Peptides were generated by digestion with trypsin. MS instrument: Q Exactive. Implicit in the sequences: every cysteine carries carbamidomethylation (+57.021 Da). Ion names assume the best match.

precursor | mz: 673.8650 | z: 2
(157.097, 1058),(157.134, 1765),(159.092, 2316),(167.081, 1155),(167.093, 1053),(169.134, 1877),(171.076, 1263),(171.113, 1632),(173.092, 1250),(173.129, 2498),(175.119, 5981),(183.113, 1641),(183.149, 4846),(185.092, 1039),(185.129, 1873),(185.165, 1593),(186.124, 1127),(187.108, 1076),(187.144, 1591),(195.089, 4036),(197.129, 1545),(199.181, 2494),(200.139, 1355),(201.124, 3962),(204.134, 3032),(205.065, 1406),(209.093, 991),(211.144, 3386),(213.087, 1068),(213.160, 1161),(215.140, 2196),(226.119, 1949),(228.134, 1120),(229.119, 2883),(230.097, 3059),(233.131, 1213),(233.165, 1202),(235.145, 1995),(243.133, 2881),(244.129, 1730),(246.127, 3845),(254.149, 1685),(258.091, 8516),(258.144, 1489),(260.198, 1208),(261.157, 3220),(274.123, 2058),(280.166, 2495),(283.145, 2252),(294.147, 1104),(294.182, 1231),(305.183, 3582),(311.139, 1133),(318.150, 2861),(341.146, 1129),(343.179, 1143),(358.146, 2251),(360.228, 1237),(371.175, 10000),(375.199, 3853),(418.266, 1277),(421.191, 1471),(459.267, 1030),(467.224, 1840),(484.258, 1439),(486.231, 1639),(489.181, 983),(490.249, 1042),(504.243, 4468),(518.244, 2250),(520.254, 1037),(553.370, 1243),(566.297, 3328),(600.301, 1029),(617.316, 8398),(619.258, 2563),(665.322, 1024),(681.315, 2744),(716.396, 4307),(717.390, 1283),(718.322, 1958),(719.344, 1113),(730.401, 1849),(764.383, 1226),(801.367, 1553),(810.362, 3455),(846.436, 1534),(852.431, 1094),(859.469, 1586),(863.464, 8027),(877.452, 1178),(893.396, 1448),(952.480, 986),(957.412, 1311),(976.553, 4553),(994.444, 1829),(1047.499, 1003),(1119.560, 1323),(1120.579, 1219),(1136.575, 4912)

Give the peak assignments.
{"y2": 261.157, "y3": 375.199, "y4": 504.243, "y5": 617.316, "y6": 716.396, "y7": 863.464, "y8": 976.553, "y9": 1136.575, "b2": 211.144, "b3": 371.175, "b4": 484.258, "b6": 730.401, "y2-NH3": 244.129, "y4-H2O": 486.231, "y5-NH3": 600.301, "y7-NH3": 846.436, "y9-NH3": 1119.560, "a2": 183.149, "a3": 343.179, "int. IFV": 360.228, "int. CIF": 421.191, "int. PCIF": 518.244}

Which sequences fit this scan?
LPCIFVIENNK
Probability correct: 0.99
Close rivals: none

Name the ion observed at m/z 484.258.
m/z 484.258 represents b4, namely the first 4 residues (LPCI), charge 1+.

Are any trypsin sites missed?
None were missed.

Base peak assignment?
It is b3 at m/z 371.175: the first 3 residues (LPC), charge 1+.